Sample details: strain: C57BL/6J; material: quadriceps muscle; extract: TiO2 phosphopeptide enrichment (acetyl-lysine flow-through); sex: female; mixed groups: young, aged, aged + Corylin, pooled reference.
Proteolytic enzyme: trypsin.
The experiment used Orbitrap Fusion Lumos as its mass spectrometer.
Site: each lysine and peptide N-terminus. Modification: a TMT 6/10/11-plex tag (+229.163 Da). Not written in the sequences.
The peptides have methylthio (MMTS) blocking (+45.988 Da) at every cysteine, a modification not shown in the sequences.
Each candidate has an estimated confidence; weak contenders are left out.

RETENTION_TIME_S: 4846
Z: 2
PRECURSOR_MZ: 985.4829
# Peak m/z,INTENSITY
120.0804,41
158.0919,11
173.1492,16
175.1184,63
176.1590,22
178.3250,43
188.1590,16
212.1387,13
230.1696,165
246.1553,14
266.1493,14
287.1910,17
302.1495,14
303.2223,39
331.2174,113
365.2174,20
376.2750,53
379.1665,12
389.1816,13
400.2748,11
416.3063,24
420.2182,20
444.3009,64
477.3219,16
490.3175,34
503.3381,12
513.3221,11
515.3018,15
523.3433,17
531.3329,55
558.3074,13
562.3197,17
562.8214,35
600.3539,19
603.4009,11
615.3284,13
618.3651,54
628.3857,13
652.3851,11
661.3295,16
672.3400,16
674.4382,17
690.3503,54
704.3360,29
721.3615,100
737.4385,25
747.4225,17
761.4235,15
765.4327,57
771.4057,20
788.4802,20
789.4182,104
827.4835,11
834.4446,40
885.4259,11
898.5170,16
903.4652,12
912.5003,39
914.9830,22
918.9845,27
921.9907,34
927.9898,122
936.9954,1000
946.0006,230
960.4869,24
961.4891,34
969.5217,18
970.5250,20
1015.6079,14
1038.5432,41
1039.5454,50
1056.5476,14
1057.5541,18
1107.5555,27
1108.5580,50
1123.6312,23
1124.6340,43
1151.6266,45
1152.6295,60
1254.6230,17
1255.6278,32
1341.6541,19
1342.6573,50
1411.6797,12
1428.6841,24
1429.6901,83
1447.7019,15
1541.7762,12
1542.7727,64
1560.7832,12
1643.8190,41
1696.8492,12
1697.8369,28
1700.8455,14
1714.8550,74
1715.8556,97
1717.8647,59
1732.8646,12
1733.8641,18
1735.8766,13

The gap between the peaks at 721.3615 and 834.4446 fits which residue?
The separation is 113.0831, consistent with leucine or isoleucine (L/I) at residue mass 113.0841.

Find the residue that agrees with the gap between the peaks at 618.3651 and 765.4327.
Gap 147.0676: phenylalanine (F), residue mass 147.0684.

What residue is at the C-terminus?
Arginine, R.

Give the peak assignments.
- y1 +R, 175.1184
- y2 +A, 246.1553
- y4 +SS, 420.2182
- y7 +PGF, 721.3615
- y8 +L, 834.4446
- b1 +T, 331.2174
- b2 +L, 444.3009
- b3 +S, 531.3329
- b4 +S, 618.3651
- b5 +F, 765.4327
- b6 +F, 912.5003
- b7 +G, 969.5217
- y1-NH3, 158.0919
- y7-NH3, 704.3360
- y9-H3PO4, 903.4652
- y10-H3PO4, 960.4869
- y11-H3PO4, 1107.5555
- y12-H3PO4, 1254.6230
- y13-H3PO4, 1341.6541
- y14-H3PO4, 1428.6841
- y15-H3PO4, 1541.7762
- b3-H2O, 513.3221
- b4-H2O, 600.3539
- b5-H2O, 747.4225
- b8-H3PO4, 1038.5432
- b9-H3PO4, 1151.6266
- a1, 303.2223
- a2, 416.3063
- a3, 503.3381
- a5, 737.4385
- int PGF, 302.1495
- int PGFS, 389.1816
- Imm-F, 120.0804
- whole tag, 230.1696
- b7 isotope, 970.5250
- b8-H3PO4 isotope, 1039.5454
- b9-H3PO4 isotope, 1152.6295

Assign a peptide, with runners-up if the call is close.
TLSSFFGS[Phospho]LPGFSSAR 0.99

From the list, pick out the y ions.
y1, y2, y4, y7 and y8.